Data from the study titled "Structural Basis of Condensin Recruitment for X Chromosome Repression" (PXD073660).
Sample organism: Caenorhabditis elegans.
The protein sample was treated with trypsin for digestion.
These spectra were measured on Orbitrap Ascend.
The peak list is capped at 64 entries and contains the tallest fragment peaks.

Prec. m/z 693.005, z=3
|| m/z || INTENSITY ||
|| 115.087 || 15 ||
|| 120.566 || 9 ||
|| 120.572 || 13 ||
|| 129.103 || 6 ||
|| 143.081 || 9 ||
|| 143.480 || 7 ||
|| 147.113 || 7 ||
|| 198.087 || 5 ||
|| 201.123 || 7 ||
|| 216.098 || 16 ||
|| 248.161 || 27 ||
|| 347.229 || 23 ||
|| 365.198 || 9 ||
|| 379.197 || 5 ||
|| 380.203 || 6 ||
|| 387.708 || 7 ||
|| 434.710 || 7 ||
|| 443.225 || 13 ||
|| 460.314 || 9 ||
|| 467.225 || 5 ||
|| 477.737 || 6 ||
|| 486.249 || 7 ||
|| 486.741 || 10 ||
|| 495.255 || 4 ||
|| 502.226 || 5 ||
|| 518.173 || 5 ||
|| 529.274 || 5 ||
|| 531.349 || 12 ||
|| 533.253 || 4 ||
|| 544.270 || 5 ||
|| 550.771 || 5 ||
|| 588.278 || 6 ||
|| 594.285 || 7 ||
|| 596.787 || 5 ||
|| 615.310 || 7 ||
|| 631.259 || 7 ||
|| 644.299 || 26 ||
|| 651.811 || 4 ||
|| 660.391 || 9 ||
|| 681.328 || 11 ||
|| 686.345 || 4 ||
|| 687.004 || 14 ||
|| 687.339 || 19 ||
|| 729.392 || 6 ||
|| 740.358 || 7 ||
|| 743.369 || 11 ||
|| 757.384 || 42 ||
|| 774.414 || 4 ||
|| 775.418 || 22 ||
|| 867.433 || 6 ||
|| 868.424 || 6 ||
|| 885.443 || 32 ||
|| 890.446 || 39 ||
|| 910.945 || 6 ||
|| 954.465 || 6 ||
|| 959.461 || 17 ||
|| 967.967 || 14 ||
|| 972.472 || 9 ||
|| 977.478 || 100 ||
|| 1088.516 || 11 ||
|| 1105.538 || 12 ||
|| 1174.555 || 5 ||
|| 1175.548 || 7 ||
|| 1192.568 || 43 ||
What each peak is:
147.113 → y1
248.161 → y2
347.229 → y3
460.314 → y4
531.349 → y5
660.391 → y6
775.418 → y7
890.446 → y8
977.478 → y9
1105.538 → y10
1192.568 → y11
596.787 → y11 2+
867.433 → y15 2+
910.945 → y16 2+
967.967 → y17 2+
143.081 → b2
529.274 → b5
644.299 → b6
757.384 → b7
379.197 → b7 2+
885.443 → b8
443.225 → b8 2+
972.472 → b9
486.741 → b9 2+
550.771 → b10 2+
594.285 → b11 2+
129.103 → y1-H2O
959.461 → y9-H2O
1088.516 → y10-NH3
544.270 → y10-H2O 2+
1174.555 → y11-H2O
1175.548 → y11-NH3
588.278 → y11-NH3 2+
740.358 → b7-NH3
868.424 → b8-NH3
434.710 → b8-NH3 2+
954.465 → b9-H2O
477.737 → b9-H2O 2+
115.087 → a2
729.392 → a7
687.004 → p-H2O 3+
198.087 → internal QS-H2O
201.123 → internal VT
216.098 → internal QS
502.226 → internal NSK(cam)D
687.339 → p-H2O 3+ isotope
Shortlist:
  AANSK(cam)DIQSQSDDEALVTK (65%)
  AANSKD(cam)IQSQSDDEALVTK (10%)
Same sequence; the site is what is uncertain.
Measured neutral mass: 2075.993 Da